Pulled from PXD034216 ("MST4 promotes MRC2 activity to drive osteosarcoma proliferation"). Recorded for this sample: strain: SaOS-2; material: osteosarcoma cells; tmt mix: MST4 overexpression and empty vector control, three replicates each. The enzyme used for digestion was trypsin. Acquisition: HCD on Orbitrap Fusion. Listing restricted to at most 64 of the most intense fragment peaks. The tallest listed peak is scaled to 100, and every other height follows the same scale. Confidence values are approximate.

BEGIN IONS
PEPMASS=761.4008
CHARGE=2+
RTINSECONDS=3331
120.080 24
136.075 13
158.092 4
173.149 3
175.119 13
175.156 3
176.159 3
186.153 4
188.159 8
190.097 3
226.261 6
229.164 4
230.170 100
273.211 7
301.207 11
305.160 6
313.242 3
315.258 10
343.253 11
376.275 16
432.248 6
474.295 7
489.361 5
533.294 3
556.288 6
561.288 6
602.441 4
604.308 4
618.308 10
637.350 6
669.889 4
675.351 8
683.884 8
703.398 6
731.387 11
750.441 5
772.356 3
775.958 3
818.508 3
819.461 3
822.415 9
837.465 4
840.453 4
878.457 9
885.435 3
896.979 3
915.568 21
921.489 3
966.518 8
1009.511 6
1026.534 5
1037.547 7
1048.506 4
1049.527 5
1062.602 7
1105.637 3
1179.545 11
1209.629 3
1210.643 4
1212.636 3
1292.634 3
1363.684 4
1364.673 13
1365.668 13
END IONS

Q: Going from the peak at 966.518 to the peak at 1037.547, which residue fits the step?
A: Taking the difference yields 71.029, in agreement with alanine (A), residue mass 71.037.

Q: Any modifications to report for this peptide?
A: Yes, a TMT 6/10/11-plex tag on the N-terminus.

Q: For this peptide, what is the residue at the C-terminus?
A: It is arginine (R).

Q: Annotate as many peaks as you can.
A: 120.080 -> imm(F), 136.075 -> imm(Y), 158.092 -> y1-NH3, 175.119 -> y1, 230.170 -> whole tag, 305.160 -> y2-NH3, 315.258 -> a1, 343.253 -> b1, 474.295 -> b2, 556.288 -> y4, 637.350 -> b3, 750.441 -> b4, 772.356 -> y6, 819.461 -> b5-H2O, 837.465 -> b5, 885.435 -> y7, 966.518 -> b6, 1037.547 -> b7, 1048.506 -> y8, 1179.545 -> y9

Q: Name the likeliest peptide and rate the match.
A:
1. [TMT6plex]-IMYLSEAYFR	99%

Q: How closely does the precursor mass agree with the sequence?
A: The deviation from the calculated m/z of 761.4023 is -2.0 ppm.